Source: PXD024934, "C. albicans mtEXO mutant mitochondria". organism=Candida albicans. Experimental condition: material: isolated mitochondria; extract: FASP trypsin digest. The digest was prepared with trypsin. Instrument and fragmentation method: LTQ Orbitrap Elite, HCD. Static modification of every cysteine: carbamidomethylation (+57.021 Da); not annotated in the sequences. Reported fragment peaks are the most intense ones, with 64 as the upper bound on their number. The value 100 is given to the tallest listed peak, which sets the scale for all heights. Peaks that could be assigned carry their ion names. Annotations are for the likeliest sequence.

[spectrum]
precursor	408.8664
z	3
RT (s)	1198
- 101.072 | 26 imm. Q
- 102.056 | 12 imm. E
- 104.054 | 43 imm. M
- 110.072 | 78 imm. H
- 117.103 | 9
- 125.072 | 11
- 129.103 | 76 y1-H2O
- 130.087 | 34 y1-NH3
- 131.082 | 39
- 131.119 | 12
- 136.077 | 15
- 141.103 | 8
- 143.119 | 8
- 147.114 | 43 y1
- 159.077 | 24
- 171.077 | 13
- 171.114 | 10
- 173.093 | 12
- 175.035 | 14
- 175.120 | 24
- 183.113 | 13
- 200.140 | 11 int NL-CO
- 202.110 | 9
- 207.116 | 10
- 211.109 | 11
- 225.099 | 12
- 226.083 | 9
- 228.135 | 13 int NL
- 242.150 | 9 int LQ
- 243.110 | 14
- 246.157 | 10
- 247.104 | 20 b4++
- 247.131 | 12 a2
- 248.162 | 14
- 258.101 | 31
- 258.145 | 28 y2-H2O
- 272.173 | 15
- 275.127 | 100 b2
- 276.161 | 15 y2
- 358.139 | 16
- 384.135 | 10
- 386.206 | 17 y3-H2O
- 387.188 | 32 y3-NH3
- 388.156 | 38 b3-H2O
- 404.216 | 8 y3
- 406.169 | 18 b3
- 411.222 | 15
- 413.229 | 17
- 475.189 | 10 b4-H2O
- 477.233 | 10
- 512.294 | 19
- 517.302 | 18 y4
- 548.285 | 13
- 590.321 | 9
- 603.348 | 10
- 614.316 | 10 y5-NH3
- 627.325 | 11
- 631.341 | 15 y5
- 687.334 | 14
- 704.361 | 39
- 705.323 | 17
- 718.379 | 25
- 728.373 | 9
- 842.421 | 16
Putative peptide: HHMSTNLQEK (0.99)
Modified residues: none | Monoisotopic mass: 1223.5717 Da | Intensity explained: 53% | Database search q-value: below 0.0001 | Protein: Mannosyl-oligosaccharide glucosidase (CWH41, A0A1D8PMH9) | Protein positions: 760-769 | Protein's organism: Candida albicans | Precursor neutral mass: 1223.577 Da